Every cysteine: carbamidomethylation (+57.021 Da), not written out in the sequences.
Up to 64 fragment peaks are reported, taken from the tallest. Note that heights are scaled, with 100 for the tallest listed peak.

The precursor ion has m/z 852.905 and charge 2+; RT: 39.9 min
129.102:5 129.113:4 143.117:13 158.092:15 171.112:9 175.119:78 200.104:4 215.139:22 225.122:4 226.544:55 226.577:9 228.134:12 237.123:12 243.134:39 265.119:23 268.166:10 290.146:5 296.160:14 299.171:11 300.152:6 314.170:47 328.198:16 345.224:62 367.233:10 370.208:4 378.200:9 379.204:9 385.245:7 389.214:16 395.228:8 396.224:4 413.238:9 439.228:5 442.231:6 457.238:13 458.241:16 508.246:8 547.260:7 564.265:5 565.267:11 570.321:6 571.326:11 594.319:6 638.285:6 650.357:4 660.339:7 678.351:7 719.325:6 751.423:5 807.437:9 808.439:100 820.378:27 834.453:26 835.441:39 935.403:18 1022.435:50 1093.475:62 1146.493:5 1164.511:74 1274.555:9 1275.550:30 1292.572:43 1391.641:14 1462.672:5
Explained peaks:
129.113	imm R
143.117	internal AV-28
158.092	y1-17
171.112	internal AV
175.119	y1
200.104	internal QA
215.139	a2
225.122	b2-18
228.134	internal VQ
243.134	b2
290.146	y2
296.160	b3-18
299.171	internal AVQ
314.170	b3
370.208	internal AVQA
385.245	a4
389.214	y3
395.228	b4-18
413.238	b4
594.319	b6-18
719.325	y6
820.378	y7
935.403	y8
1022.435	y9
1093.475	y10
1146.493	y11-18
1164.511	y11
1274.555	y12-18
1275.550	y12-17
1292.572	y12
1391.641	y13
1462.672	y14
Likeliest peptide: ELAVQAASDTNTDVDR
Assignment confidence: 99%
PTMs: none
Elemental formula: C68H113N21O30
Intensity explained: 56%
Backbone bonds with an ion: 12 of 15
Residues whose order the peaks leave open: E1-L2, N11-D13

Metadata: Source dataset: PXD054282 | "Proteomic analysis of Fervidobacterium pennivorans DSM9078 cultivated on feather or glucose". Sampled organism(s): Fervidobacterium pennivorans DSM 9078. Sample details: strain: DSM 9078; genome: CP003260. The protein sample was treated with trypsin for digestion. Spectra were acquired on Orbitrap Exploris 480.